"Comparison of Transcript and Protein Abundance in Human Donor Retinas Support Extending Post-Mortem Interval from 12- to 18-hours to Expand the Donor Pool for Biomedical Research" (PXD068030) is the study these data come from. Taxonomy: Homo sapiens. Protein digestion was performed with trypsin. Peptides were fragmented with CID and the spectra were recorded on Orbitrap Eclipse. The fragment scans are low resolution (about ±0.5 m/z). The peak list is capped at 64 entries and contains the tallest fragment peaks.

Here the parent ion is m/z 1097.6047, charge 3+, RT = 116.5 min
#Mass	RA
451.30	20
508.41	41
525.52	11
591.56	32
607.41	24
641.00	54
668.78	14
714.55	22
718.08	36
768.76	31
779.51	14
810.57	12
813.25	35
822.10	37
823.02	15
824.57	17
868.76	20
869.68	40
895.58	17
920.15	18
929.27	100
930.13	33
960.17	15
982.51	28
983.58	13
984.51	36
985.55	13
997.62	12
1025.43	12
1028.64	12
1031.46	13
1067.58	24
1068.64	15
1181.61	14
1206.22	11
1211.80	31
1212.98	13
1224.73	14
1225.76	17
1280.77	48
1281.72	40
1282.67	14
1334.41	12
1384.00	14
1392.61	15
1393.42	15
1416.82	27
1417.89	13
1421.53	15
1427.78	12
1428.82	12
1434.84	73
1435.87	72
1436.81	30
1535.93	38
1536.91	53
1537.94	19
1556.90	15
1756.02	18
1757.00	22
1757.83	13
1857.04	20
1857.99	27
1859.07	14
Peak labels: 451.30 [y1], 508.41 [y2], 607.41 [y3], 982.51 [y6], 1224.73 [y8], 1434.84 [y10], 718.08 [y10++], 1535.93 [y11], 868.76 [y13++], 824.57 [b4], 895.58 [b5], 1067.58 [b7], 1181.61 [b9], 591.56 [b9++], 1280.77 [b10], 641.00 [b10++], 1427.78 [b11], 714.55 [b11++], 822.10 [b13++], 1756.02 [b14], 1857.04 [b15], 929.27 [b15++], 1392.61 [b23++], 1416.82 [y10-H2O], 813.25 [b13-H2O++], 869.68 [b14-H2O++], 920.15 [b15-H2O++], 983.58 [y6 13C], 1068.64 [b7 13C], 1281.72 [b10 13C], 1417.89 [y10-H2O 13C], 1428.82 [b11 13C], 1435.87 [y10 13C], 1757.00 [b14 13C], 1857.99 [b15 13C]
Call: [TMTpro]-YVWAATAGGVFQSITPIEIDM[Oxidation]IVGK[TMTpro] (confident)
PTMs: a TMTpro tag on the N-terminus, oxidation on M21 and a TMTpro tag on K25 | Calculated mass: 3289.7918 Da | Mass error: +0.2 ppm | Backbone bonds with an ion: 15 of 24 | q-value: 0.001 | Species: Homo sapiens | Order not shown by the fragments: Y1-A4, T6-A7, P16-I17, E18-I19, D20-I22